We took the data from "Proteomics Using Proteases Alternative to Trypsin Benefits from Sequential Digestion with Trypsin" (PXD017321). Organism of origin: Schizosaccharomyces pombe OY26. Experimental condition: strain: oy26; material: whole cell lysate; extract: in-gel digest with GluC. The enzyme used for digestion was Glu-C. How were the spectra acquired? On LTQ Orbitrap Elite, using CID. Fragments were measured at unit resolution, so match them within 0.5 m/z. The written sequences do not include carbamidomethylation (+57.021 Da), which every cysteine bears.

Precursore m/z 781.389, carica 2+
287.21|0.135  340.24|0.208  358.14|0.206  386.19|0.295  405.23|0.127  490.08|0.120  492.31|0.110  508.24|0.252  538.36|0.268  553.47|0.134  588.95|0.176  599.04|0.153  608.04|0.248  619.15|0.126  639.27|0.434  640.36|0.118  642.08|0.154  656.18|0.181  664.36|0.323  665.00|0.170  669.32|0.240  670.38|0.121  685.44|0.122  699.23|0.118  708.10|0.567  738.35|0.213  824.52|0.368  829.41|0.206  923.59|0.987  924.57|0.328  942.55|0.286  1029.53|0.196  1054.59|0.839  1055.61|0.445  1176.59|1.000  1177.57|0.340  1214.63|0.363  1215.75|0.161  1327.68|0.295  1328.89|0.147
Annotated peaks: 287.21 is b3, 358.14 is a4, 386.19 is b4, 508.24 is y4, 588.95 is y10^2, 608.04 is b11^2, 639.27 is y5, 640.36 is y5 13C, 664.36 is b12^2, 708.10 is b13^2, 738.35 is y6, 824.52 is b8, 923.59 is b9, 924.57 is b9 13C, 1054.59 is b10, 1055.61 is b10 13C, 1176.59 is y10, 1177.57 is y10 13C, 1214.63 is b11, 1215.75 is b11 13C, 1327.68 is b12
Candidate sequences:
* TANVPNKVVMCLSE, 99%
PTMs: only the fixed ones | Calculated mass: 1560.7640 Da | Cleavages seen: 8 of 13 | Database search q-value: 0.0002 | Protein: Probable clathrin heavy chain (chc1, Q10161) | Protein positions: 479-492 | Taxon: Schizosaccharomyces pombe | Measured neutral mass: 1560.763 Da | Residues whose order the peaks leave open: T1-N3, P5-V8